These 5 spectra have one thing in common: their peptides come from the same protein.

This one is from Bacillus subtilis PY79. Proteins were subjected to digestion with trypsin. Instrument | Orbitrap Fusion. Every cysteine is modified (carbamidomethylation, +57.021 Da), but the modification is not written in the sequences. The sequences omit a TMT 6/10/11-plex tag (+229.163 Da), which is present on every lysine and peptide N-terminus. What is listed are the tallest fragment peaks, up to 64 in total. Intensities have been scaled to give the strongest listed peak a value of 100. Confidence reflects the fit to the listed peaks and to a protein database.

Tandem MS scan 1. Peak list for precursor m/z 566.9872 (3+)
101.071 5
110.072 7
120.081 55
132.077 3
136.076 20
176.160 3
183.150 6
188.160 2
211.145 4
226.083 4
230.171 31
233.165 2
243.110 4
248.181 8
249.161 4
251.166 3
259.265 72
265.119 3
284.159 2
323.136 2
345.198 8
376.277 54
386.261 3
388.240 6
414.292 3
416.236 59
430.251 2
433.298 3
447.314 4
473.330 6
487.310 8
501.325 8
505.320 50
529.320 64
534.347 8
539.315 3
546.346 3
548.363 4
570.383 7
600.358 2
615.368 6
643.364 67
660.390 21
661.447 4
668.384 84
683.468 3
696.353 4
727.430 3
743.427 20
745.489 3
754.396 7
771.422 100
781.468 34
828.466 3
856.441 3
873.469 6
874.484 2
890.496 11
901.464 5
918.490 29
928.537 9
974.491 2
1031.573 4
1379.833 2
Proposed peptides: {"DALNQFLYEK": 0.99}
Peak assignments:
  101.071 Imm-Q
  120.081 Imm-F
  136.076 Imm-Y
  230.171 whole tag
  243.110 internal-NQ
  345.198 b1
  376.277 y1
  388.240 a2
  416.236 b2
  487.310 y2-18
  501.325 a3
  505.320 y2
  529.320 b3
  615.368 a4
  643.364 b4
  668.384 y3
  743.427 a5
  754.396 b5-17
  771.422 b5
  781.468 y4
  890.496 a6
  901.464 b6-17
  918.490 b6
  928.537 y5
  1031.573 b7

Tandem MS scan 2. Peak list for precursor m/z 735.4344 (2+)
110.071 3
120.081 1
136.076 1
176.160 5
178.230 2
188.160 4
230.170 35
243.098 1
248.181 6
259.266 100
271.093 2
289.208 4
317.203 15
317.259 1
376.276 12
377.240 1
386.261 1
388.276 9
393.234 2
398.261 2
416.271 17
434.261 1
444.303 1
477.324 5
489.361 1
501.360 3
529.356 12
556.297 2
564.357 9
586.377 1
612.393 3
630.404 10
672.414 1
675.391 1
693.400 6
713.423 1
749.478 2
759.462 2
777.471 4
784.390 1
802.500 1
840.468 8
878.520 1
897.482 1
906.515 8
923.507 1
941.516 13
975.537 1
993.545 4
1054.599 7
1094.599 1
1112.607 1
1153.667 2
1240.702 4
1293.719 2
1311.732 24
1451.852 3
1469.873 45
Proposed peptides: {"SVITFESTK": 0.99}
Peak assignments:
  120.081 Imm-F
  230.170 whole tag
  289.208 a1
  317.203 b1
  376.276 y1
  388.276 a2
  398.261 b2-18
  416.271 b2
  477.324 y2
  501.360 a3
  529.356 b3
  564.357 y3
  612.393 b4-18
  630.404 b4
  675.391 y4-18
  693.400 y4
  749.478 a5
  759.462 b5-18
  777.471 b5
  840.468 y5
  878.520 a6
  906.515 b6
  923.507 y6-18
  941.516 y6
  975.537 b7-18
  993.545 b7
  1054.599 y7
  1094.599 b8
  1153.667 y8
  1469.873 precursor

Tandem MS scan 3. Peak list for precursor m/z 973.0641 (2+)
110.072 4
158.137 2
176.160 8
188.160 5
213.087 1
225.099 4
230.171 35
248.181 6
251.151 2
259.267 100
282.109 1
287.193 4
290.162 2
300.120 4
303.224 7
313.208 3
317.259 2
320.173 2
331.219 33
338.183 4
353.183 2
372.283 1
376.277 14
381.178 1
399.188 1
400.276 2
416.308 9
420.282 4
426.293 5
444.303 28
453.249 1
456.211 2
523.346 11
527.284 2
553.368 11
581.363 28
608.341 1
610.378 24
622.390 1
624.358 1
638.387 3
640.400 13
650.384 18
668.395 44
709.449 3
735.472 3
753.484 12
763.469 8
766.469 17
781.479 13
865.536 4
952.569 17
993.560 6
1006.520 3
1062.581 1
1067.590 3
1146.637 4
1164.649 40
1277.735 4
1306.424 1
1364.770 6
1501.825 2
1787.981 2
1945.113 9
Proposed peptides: {"TIHSIPDSVGVSFK": 0.99}
Peak assignments:
  110.072 Imm-H
  213.087 internal-PD
  225.099 internal-HS
  230.171 whole tag
  251.151 internal-IH
  282.109 internal-PDS-18
  300.120 internal-PDS
  303.224 a1
  320.173 internal-IHS-18
  331.219 b1
  338.183 internal-IHS
  376.277 y1
  399.188 internal-PDSV
  416.308 a2
  426.293 b2-18
  444.303 b2
  456.211 internal-PDSVG
  523.346 y2
  553.368 a3
  581.363 b3
  610.378 y3
  640.400 a4
  650.384 b4-18
  668.395 b4
  709.449 y4
  753.484 a5
  763.469 b5-18
  766.469 y5
  781.479 b5
  865.536 y6
  952.569 y7
  993.560 b7
  1062.581 b8-18
  1067.590 y8
  1146.637 y9-18
  1164.649 y9
  1277.735 y10
  1364.770 y11
  1501.825 y12
  1945.113 precursor

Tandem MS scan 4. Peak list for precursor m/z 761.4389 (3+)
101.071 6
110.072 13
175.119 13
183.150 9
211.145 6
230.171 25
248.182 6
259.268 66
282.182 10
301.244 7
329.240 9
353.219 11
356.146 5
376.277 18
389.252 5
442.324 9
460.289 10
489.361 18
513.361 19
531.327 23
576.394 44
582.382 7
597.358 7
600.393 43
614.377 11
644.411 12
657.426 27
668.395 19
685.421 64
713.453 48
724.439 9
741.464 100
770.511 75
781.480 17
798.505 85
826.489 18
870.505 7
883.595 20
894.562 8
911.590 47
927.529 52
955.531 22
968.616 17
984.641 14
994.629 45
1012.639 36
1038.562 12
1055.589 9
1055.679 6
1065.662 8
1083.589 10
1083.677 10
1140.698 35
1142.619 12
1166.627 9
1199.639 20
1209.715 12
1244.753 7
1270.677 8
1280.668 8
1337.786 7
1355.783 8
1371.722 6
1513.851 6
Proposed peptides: {"REVAIITAGSQGEPLAALTR": 0.99}
Peak assignments:
  101.071 Imm-Q
  175.119 y1
  183.150 internal-PL-28
  211.145 internal-PL
  230.171 whole tag
  282.182 internal-PLA
  353.219 internal-PLAA
  389.252 y3
  460.289 y4
  531.327 y5
  597.358 b3-17
  614.377 b3
  644.411 y6
  657.426 a4
  668.395 b4-17
  685.421 b4
  724.439 y7-17
  741.464 y7
  770.511 a5
  781.480 b5-17
  798.505 b5
  870.505 y8
  883.595 a6
  894.562 b6-17
  911.590 b6
  927.529 y9
  984.641 a7
  994.629 b7-18
  1012.639 b7
  1038.562 y10-17
  1055.589 y10
  1055.679 a8
  1065.662 b8-18
  1083.677 b8
  1140.698 b9
  1142.619 y11
  1199.639 y12
  1209.715 b10-18
  1270.677 y13
  1337.786 b11-18
  1355.783 b11
  1371.722 y14

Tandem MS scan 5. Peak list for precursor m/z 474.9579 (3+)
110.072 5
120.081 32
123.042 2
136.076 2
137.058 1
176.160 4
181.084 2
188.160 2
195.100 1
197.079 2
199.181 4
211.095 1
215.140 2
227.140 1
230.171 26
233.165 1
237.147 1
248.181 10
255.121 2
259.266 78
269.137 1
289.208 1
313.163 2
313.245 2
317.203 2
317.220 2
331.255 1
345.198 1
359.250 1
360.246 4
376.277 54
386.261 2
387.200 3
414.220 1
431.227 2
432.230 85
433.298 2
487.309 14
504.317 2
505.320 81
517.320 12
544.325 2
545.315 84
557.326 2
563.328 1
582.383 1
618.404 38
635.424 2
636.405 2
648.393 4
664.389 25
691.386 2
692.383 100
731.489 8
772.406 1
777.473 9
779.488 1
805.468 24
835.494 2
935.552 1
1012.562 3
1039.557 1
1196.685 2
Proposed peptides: {"SDIFLIEK": 0.99}
Peak assignments:
  120.081 Imm-F
  230.171 whole tag
  289.208 a1
  317.203 b1
  359.250 y1-17
  376.277 y1
  414.220 b2-18
  432.230 b2
  487.309 y2-18
  505.320 y2
  517.320 a3
  545.315 b3
  618.404 y3
  664.389 a4
  692.383 b4
  731.489 y4
  777.473 a5
  805.468 b5

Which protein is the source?
Ribonuclease J2 (rnjB, O31760).

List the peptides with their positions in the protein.
SVITFESTK (126-134), TIHSIPDSVGVSFK (140-153), REVAIITAGSQGEPLAALTR (292-311), SDIFLIEK (411-418), DALNQFLYEK (532-541).

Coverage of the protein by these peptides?
They account for 61 of the protein's 555 residues (11%).